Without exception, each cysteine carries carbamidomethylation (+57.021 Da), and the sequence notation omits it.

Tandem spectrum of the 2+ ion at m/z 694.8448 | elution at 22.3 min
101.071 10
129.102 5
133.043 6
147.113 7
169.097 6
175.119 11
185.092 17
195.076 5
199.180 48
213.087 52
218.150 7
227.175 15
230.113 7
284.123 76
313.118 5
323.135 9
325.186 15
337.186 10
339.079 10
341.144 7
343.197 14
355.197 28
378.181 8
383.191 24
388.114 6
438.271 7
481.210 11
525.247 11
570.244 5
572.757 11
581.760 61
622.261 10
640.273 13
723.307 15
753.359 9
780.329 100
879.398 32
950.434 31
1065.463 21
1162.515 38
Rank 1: LLPDAVGTTCGER
Confidence in the match: 99%
Modified residues: only the fixed ones
Formula: C57H97N17O21S
Theoretical neutral mass: 1387.6766 Da
Bond coverage: 8 of 12
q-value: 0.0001
Order not fixed by the main ion series: T9-E12
Interpreted peaks: 133.043: imm C(cam); 175.119: y1; 185.092: internal PD-CO; 199.180: a2; 213.087: internal PD; 227.175: b2; 284.123: internal PDA; 383.191: internal PDAV; 572.757: y11-H2O++; 581.760: y11++; 622.261: y5; 723.307: y6; 780.329: y7; 879.398: y8; 950.434: y9; 1065.463: y10; 1162.515: y11

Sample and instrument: Sample species: Arabidopsis thaliana. Sample conditions: material: anthers; time: flower stage 12-15; genotype: QQS overexpression (35S:QQS-GFP); extract: anti-GFP immunoprecipitation. Peptides were produced with trypsin as the protease. Spectra were acquired by HCD fragmentation; the instrument was LTQ.